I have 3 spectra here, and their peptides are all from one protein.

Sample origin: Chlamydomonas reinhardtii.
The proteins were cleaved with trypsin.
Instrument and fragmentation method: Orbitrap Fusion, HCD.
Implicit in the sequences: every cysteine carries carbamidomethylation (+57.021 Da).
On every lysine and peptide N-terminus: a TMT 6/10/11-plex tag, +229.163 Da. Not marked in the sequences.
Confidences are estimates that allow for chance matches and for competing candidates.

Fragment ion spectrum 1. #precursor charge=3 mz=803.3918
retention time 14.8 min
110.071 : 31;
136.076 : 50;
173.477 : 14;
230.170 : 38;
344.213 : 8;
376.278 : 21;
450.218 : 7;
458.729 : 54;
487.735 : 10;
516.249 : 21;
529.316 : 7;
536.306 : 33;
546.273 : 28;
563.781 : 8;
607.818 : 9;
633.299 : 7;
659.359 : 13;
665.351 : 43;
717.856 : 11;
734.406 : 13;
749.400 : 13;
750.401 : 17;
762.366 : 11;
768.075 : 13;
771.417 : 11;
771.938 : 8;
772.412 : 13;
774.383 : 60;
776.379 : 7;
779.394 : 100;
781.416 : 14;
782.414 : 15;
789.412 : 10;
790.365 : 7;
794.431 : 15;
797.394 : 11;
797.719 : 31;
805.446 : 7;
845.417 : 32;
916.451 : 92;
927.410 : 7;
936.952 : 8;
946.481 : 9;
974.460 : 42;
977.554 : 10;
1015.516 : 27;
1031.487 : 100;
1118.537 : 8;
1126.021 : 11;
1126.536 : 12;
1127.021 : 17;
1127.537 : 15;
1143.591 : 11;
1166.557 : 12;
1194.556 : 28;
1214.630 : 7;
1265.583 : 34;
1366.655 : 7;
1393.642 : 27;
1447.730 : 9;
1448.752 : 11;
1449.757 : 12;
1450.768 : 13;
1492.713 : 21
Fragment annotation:
y1	376.278
y2	536.306
y3	665.351
y4	779.394
y5	916.451
y5^2	458.729
y6	1015.516
y7	1143.591
y8	1214.630
y8^2	607.818
y10^2	717.856
b1	344.213
b3	546.273
b4	659.359
b5	774.383
b6	845.417
b7	974.460
b8	1031.487
b9	1194.556
b10	1265.583
b11	1393.642
b12	1492.713
y4-NH3	762.366
y5-NH3^2	450.218
y7-NH3^2	563.781
a9	1166.557
precursor-H2O^3	797.394
precursor-NH3^3	797.719
H immonium	110.071
Y immonium	136.076
whole tag	230.170
Possible identities:
  NSDLDAEGYAQVHNECK (99%)

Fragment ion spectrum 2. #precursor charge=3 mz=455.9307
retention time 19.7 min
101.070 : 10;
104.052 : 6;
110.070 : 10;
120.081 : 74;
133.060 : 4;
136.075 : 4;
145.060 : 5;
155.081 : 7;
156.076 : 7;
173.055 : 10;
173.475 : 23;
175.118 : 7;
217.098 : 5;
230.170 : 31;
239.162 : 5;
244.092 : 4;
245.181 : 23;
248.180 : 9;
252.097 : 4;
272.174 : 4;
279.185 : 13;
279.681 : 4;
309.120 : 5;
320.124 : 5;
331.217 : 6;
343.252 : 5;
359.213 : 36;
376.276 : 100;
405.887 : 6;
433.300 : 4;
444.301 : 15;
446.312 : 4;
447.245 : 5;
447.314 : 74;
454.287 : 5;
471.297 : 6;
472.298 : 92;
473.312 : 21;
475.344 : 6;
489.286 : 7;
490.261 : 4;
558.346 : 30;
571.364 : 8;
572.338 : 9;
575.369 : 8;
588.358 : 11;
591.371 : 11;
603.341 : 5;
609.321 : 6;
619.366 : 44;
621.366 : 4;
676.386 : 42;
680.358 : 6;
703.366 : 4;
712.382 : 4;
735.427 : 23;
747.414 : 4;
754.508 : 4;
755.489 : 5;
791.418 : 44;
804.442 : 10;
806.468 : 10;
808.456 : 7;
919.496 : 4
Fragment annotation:
y1	376.276
y2	447.314
y3	575.369
y5	747.414
b1	359.213
b2	472.298
b3	619.366
b4	676.386
b5	791.418
y3-NH3	558.346
y3-NH3^2	279.681
b2-H2O	454.287
a1	331.217
a2	444.301
a3	591.371
int(GD-CO)	145.060
int(GD)	173.055
int(DQ)	244.092
int(FGD)	320.124
Q immonium	101.070
F immonium	120.081
whole tag	230.170
Possible identities:
  ELFGDQAK (99%)

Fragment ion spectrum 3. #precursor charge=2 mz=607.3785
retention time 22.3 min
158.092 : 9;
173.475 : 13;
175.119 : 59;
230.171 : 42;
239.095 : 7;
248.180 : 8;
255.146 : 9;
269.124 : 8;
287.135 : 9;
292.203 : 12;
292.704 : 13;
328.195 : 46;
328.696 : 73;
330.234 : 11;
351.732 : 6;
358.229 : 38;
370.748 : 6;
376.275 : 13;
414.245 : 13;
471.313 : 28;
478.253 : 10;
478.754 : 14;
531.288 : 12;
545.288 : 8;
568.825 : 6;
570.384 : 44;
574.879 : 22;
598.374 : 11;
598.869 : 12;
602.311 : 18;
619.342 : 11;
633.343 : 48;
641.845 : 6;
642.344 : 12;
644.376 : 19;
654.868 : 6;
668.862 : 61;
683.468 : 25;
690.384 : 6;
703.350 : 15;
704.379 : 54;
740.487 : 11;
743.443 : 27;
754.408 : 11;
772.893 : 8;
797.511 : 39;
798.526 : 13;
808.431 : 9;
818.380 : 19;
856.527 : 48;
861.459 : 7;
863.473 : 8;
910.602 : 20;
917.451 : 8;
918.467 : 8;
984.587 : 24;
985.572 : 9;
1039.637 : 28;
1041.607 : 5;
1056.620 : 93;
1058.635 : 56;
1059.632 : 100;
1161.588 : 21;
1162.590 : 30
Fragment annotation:
y1	175.119
y5	531.288
y6	644.376
y7	743.443
y8	856.527
b1	358.229
b2	471.313
b3	570.384
b4	683.468
b5	740.487
b6	797.511
b7	910.602
b8	1039.637
y1-NH3	158.092
y2-NH3	287.135
a1	330.234
precursor-H2O^2	598.374
precursor-NH3^2	598.869
whole tag	230.171
Possible identities:
  QLVIGGLER (99%)

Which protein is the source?
Lysine--tRNA ligase (CHLRE_03g160500v5, A8J7C8).

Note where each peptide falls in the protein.
NSDLDAEGYAQVHNECK (169-185), QLVIGGLER (314-322), ELFGDQAK (516-523).

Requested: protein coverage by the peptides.
Coverage 6% (34/591 residues).